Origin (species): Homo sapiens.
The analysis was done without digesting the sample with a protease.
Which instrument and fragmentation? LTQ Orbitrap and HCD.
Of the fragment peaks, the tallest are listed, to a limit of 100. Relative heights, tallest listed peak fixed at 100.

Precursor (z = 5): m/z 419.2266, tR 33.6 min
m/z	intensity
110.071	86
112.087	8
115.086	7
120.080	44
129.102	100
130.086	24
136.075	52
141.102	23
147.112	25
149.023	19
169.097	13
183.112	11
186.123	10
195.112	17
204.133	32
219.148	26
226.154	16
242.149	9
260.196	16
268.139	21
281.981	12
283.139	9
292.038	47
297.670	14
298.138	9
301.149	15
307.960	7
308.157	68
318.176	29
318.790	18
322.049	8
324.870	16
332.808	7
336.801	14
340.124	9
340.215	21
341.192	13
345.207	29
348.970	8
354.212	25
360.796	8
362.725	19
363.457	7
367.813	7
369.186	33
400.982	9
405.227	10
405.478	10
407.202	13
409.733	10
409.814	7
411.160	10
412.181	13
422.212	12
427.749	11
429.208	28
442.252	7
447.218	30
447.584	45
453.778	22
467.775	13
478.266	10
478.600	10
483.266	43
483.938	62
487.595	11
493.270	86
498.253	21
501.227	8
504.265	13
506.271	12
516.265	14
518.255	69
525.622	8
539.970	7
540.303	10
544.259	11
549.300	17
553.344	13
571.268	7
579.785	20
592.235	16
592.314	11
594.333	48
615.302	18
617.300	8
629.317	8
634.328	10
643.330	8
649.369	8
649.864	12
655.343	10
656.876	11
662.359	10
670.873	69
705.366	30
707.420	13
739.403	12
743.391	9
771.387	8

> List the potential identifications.
[-17.0265]-QRTPKIQVYSRHPAENGK, probability 0.99

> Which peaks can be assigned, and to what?
147.112 y1 | 204.133 y2 | 318.176 y3 | 447.218 y4 | 518.255 y5 | 615.302 y6 | 308.157 y6++ | 498.253 y9++ | 579.785 y10++ | 629.317 y11++ | 268.139 b2 | 369.186 b3 | 594.333 b5 | 297.670 b5++ | 707.420 b6 | 354.212 b6++ | 467.775 b8++ | 670.873 b11++ | 447.584 b11+++ | 739.403 b12++ | 493.270 b12+++ | 525.622 b13+++ | 592.314 b15+++ | 129.102 y1-H2O | 130.086 y1-NH3 | 186.123 y2-H2O | 301.149 y3-NH3 | 429.208 y4-H2O | 501.227 y5-NH3 | 571.268 y10-NH3++ | 345.207 b6-H2O++ | 540.303 b9-H2O++ | 662.359 b11-NH3++ | 341.192 a3 | 141.102 internal-PA-CO | 169.097 internal-PA | 226.154 internal-PK | 242.149 internal-IQ | 298.138 internal-PAE | 407.202 internal-YSR | 412.181 internal-PAEN | 506.271 internal-VYSR | 544.259 internal-YSRH | 110.071 imm. H | 112.087 imm. R-NH3 | 136.075 imm. Y

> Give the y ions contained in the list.
y1, y2, y3, y4, y5, y6, y9, y10 and y11.

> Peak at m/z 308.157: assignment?
The peak at m/z 308.157 is the ion y6++, which here means the last 6 residues (PAENGK), charge 2+.

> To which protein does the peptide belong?
Beta-2-microglobulin (B2M, P61769), residues 22 to 39.